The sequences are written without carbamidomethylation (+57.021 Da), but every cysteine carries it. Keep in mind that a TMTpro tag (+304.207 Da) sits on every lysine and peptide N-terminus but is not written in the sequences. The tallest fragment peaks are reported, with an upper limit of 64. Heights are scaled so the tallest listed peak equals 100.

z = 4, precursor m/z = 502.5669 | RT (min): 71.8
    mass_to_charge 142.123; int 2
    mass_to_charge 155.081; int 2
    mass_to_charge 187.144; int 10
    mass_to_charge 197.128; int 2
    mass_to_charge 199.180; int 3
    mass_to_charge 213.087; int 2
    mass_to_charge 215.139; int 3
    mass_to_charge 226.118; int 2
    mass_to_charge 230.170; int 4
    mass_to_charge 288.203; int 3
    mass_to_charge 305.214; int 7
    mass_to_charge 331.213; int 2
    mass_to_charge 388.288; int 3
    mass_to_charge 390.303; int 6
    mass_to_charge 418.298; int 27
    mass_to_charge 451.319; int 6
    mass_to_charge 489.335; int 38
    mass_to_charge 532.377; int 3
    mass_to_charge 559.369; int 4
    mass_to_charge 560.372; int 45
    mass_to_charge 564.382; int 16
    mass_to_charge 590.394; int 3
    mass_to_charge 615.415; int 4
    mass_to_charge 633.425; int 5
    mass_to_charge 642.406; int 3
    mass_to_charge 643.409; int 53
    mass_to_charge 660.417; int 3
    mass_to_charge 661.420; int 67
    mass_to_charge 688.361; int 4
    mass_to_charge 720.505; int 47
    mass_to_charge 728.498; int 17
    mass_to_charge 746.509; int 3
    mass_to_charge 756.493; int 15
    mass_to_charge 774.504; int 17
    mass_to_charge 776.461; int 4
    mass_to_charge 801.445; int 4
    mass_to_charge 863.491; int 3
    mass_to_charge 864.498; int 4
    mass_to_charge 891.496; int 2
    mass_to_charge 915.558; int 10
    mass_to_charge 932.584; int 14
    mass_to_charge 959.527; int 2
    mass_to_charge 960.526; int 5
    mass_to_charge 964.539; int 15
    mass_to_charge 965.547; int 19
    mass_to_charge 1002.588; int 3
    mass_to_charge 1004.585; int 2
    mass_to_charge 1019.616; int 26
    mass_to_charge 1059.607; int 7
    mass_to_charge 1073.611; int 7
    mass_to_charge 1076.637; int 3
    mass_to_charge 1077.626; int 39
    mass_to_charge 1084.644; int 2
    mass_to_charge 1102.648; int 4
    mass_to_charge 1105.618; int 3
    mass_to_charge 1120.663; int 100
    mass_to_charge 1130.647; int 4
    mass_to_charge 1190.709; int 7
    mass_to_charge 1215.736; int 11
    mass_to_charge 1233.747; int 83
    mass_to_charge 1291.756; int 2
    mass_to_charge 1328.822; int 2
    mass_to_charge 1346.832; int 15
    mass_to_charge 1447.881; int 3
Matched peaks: 451.319 y1, 720.505 y3, 932.584 y5, 1019.616 y6, 1120.663 y7, 1233.747 y8, 1346.832 y9, 1447.881 y10, 418.298 b1, 489.335 b2, 560.372 b3, 661.420 b4, 774.504 b5, 590.394 y2-NH3, 915.558 y5-NH3, 1002.588 y6-NH3, 1102.648 y7-H2O, 1215.736 y8-H2O, 1328.822 y9-H2O, 643.409 b4-H2O, 756.493 b5-H2O, 390.303 a1, 532.377 a3, 633.425 a4, 746.509 a5, 187.144 internal TI-CO, 197.128 internal TI-H2O, 213.087 internal PD, 215.139 internal TI, 305.214 intact tag
Candidates:
* IAATILTSPDLRK: 0.99
Modifications: only the fixed ones; Elemental formula: C78[13C]14H161N19[15N]4O25; Theoretical neutral mass: 2006.2385 Da; Precursor error: -0.0 ppm; Share of listed intensity explained: 75%; Bond coverage: 10 of 12; Measured neutral mass: 2006.238 Da; Order not fixed by the main ion series: P9-D10, L11-R12

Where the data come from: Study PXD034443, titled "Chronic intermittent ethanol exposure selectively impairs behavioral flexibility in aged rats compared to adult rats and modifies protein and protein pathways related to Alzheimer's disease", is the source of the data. Sample: Rattus norvegicus. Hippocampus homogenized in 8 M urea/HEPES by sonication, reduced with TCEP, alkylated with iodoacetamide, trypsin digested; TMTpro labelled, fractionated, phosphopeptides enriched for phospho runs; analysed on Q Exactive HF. Recorded for this sample: material: hippocampus; time: young adult (8 weeks old at start); tmt mix: ethanol gavage and water gavage rats; fraction: 21. The proteins had been digested by trypsin. The peptides were measured on Q Exactive HF.